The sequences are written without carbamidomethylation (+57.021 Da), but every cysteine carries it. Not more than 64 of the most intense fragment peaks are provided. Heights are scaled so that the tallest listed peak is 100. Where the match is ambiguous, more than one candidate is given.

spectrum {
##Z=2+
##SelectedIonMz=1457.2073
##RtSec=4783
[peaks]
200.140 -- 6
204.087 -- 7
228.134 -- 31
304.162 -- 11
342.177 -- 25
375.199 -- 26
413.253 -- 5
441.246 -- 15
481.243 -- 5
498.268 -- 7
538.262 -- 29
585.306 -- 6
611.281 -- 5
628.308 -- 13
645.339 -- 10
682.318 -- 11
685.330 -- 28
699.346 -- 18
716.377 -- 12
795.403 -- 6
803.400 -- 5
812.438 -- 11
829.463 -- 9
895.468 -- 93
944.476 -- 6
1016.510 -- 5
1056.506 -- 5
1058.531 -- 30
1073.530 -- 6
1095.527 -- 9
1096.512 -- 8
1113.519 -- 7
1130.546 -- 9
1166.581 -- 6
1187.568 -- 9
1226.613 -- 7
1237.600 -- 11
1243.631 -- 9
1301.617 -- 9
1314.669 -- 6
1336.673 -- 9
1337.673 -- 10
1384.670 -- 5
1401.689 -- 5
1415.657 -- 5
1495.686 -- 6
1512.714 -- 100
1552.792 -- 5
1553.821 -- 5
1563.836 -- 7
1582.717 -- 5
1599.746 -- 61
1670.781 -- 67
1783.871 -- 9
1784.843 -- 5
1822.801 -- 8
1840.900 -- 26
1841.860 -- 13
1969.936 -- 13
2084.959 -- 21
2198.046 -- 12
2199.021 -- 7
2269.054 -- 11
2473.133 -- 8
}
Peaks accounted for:
304.162	y2
375.199	y3
538.262	y4
685.330	y5
895.468	y7
1058.531	y8
1187.568	y9
1301.617	y10
1415.657	y11
1512.714	y12
1599.746	y13
1670.781	y14
1783.871	y15
1840.900	y16
1969.936	y17
2084.959	y18
2198.046	y19
228.134	b2
342.177	b3
441.246	b4
498.268	b5
645.339	b6
716.377	b7
829.463	b8
944.476	b9
1073.530	b10
1130.546	b11
1243.631	b12
1314.669	b13
1495.686	y12-NH3
1582.717	y13-NH3
481.243	b5-NH3
628.308	b6-NH3
699.346	b7-NH3
812.438	b8-NH3
1056.506	b10-NH3
1113.519	b11-NH3
1226.613	b12-NH3
1384.670	b14-NH3
200.140	a2
413.253	a4
Leading candidate: NLNVGFALDEGIASPNNEYPIFYAER
Reliability: near certain
Other contenders: n/a
Modified residues: none
Chemical formula: C132H193N33O42
Monoisotopic mass: 2912.3981 Da
Error: +0.7 ppm
Intensity explained: 82%
Bonds covered: 22 of 25
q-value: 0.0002
From protein: N-acyl-aliphatic-L-amino acid amidohydrolase (PSYICH_LOCUS15695, A0A9P0DDZ4)
Location: 170-195
Taxon: Psylliodes chrysocephalus
Residues whose order the peaks leave open: N1-L2, P20-I21, E25-R26

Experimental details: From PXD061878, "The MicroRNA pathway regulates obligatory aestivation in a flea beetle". Origin (species): Psylliodes chrysocephalus. Conditions of this sample: material: whole body, adult females (pool of 4). The digesting enzyme was trypsin. The instrument in this experiment was Q Exactive; ions were fragmented by HCD.